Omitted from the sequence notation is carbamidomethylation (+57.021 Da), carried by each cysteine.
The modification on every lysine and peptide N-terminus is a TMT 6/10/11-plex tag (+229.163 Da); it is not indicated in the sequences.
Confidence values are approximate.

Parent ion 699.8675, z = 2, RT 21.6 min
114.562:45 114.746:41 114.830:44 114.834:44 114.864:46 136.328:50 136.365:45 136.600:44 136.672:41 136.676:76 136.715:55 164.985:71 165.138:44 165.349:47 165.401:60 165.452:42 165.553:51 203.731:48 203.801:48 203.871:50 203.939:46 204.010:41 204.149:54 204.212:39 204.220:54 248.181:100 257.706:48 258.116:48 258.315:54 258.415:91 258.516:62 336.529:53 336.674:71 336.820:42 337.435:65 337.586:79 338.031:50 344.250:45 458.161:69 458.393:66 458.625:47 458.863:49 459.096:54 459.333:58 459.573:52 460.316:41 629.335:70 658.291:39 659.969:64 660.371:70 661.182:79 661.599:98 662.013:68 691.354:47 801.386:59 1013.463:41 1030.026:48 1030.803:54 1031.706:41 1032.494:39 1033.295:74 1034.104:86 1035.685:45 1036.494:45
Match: RPDGDAASQPR (strong)
Molecular formula: C54[13C]4H96N19[15N]O20
Calculated monoisotopic mass: 1397.7214 Da
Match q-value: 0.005
Fragment assignments: 629.335 (y6+); 691.354 (precursor-NH3++); 801.386 (y8+); 1013.463 (y10+)

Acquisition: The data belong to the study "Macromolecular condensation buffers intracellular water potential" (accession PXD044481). The biological source of the sample is Mus musculus. Sample conditions: material: primary lung fibroblasts; tmt channels: control, hypoosmotic, hyperosmotic, low temperature, high temperature (duplicates) mixed in one run. The protease here was trypsin. Acquired on Q Exactive with HCD.